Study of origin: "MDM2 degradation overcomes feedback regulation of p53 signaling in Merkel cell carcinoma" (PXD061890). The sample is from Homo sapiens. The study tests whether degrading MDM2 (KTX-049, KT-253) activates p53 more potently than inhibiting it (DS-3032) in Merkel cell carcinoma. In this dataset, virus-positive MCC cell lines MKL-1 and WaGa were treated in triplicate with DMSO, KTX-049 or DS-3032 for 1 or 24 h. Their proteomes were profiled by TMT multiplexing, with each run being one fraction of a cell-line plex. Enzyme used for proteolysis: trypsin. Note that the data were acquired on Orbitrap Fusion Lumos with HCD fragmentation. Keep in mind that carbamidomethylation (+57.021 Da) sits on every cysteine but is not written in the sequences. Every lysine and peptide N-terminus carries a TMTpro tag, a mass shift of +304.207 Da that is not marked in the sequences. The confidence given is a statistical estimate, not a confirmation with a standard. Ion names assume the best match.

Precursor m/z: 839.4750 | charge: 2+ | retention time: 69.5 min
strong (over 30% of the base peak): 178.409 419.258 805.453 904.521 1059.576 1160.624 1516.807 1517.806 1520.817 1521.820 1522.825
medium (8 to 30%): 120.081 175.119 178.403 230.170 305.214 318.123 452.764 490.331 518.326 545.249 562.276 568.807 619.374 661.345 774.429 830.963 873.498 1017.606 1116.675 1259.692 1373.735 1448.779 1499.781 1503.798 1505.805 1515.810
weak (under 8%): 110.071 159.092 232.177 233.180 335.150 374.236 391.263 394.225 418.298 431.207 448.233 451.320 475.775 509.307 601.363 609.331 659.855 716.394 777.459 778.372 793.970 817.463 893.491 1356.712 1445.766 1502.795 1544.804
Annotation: 904.521 b5, 1160.624 y9, 419.258 b1, 805.453 b4, 1059.576 y8, 1259.692 y10, 1017.606 b6, 830.963 precursor-NH3 2+, 619.374 b3, 518.326 b2, 175.119 y1, 873.498 y7, 774.429 y6, 318.123 y2-NH3, 490.331 a2, 661.345 y5, 1116.675 b7, 562.276 y4, 305.214 whole tag, 545.249 y4-NH3, 335.150 y2, 448.233 y3, 777.459 a4, 391.263 a1, 601.363 b3-H2O, 159.092 imm(W), 431.207 y3-NH3
Proposed peptide: NVTWVIVNLCR
P(correct): 99%
Modified residues: only the fixed ones
Intensity explained: 39%
Bond coverage: 10 of 10
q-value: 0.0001
Protein match: Importin subunit alpha-4 (KPNA3, O00505)
Protein positions: 219-229
Species: Homo sapiens
Neutral mass: 1676.935 Da
Order not shown by the fragments: none